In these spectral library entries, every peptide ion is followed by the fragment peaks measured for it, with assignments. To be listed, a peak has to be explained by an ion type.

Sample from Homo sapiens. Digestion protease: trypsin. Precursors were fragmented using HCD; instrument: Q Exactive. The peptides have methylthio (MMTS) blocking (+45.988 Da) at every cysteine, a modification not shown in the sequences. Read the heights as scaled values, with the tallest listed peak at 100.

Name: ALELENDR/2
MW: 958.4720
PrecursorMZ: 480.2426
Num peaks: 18
84.045 14 immonium E-H2O
86.097 100 immonium L/I
87.056 2 immonium N
88.040 2 immonium D
102.055 16 immonium E
112.087 3 immonium R-NH3
157.133 83 a2
158.093 7 y1-NH3
175.119 25 y1
185.129 32 b2
215.139 14 int LE-CO
225.123 7 int LE-H2O
243.133 4 int LE
387.162 2 y3-NH3
404.187 10 y3
533.235 15 y4
646.315 15 y5
775.355 15 y6
Reliability: confident

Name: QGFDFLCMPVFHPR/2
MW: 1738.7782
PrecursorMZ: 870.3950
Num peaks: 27
120.081 45 immonium F
168.076 4 b2-H2O
175.119 8 y1
186.087 7 b2
235.108 5 int FD-CO
255.146 6 y2-NH3
263.102 7 int FD
272.171 50 y2
315.144 7 b3-H2O
316.129 21 b3-NH3
333.154 8 b3
409.230 22 y3
430.172 19 b4-H2O
431.155 53 b4-NH3
448.184 6 b4
556.297 9 y4
578.225 18 b5-NH3
752.420 100 y6
861.383 9 precursor-H2O++
861.887 11 precursor-NH3++
862.383 15 precursor-NH3++ isotope
883.468 31 y7
1032.457 95 y8
1145.540 40 y9
1292.613 10 y10
1407.634 17 y11
1408.645 18 y11 isotope
Reliability: confident

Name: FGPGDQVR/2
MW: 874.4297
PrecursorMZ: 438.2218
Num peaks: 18
70.066 95 immonium P
72.081 33 immonium V
84.045 11 immonium Q-NH3
101.071 6 immonium Q
120.081 90 immonium F
127.087 17 int GP-CO
155.081 11 int GP
175.119 18 y1
177.102 13 a2
205.097 10 b2
270.108 5 int PGD
336.176 100 y6++
364.687 11 y7++
402.243 15 y3
517.272 6 y4
574.293 44 y5
671.344 14 y6
728.372 17 y7
Reliability: confident

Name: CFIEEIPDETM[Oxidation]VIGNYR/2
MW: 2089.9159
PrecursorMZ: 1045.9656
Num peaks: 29
175.119 2 y1
213.087 2 int PD
215.139 3 int IE-CO
243.134 11 int IE
259.091 10 int EE
269.078 18 a2
297.072 29 b2
326.170 2 int IPD
354.165 5 int IEE-H2O
372.176 22 int IEE
410.156 12 b3
509.243 11 y4
521.182 7 b4-H2O
539.198 12 b4
622.327 7 y5
655.799 3 y11++
668.240 17 b5
721.396 2 y6
905.475 6 y8-CH4SO
1034.528 13 y9-CH4SO
1098.521 3 y9
1213.534 2 y10
1246.606 100 y11-CH4SO
1292.587 5 y11-H2O
1310.605 71 y11
1359.682 9 y12-CH4SO
1423.666 5 y12
1488.732 2 y13-CH4SO
1552.731 3 y13
Reliability: confident